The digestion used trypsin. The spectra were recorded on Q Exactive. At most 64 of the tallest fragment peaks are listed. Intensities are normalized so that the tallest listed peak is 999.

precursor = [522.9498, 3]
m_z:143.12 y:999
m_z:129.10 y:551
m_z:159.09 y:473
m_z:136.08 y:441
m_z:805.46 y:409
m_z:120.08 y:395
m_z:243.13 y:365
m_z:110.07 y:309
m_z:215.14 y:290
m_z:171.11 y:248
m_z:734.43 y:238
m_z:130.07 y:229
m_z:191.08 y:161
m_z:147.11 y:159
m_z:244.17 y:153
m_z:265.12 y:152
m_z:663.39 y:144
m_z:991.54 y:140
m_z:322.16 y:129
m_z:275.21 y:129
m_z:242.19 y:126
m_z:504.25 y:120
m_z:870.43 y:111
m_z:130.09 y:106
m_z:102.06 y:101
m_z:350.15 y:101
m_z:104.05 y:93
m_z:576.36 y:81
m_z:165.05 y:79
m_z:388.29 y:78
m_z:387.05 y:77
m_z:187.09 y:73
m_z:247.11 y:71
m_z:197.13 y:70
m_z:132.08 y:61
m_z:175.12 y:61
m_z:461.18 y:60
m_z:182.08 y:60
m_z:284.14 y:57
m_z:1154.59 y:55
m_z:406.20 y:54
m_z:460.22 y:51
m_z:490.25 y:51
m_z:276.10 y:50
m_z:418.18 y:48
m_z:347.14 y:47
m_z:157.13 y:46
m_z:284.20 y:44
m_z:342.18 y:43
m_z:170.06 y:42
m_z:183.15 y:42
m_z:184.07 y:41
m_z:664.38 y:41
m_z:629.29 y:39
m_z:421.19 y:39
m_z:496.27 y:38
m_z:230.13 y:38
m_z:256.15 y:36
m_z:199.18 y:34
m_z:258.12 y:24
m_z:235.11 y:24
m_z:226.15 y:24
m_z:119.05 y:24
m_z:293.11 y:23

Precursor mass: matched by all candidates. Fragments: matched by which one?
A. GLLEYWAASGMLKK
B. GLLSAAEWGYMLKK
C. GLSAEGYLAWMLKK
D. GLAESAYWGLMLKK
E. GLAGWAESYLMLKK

Answer: A, GLLEYWAASGMLKK. The b and y ions that match come to 11 for A, 5 for B, 4 for C, 4 for D and 4 for E.

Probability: 99%
Fragment assignments: Imm-E = 102.06; Imm-M = 104.05; y1-H2O = 129.10; y1-NH3 = 130.09; Imm-Y = 136.08; a2 = 143.12; y1 = 147.11; Imm-W = 159.09; b2 = 171.11; int(LE-CO) = 215.14; int(WA-CO) = 230.13; int(LK) = 242.19; int(LE) = 243.13; int(WA) = 258.12; int(EY-CO) = 265.12; y2 = 275.21; int(SGM) = 276.10; b3 = 284.20; int(EY) = 293.11; int(YW-CO) = 322.16; int(ASGM) = 347.14; int(YW) = 350.15; y3 = 388.29; int(LEY) = 406.20; int(YWA) = 421.19; y9^2 = 496.27; y5 = 576.36; y6 = 663.39; y7 = 734.43; y8 = 805.46; y9 = 991.54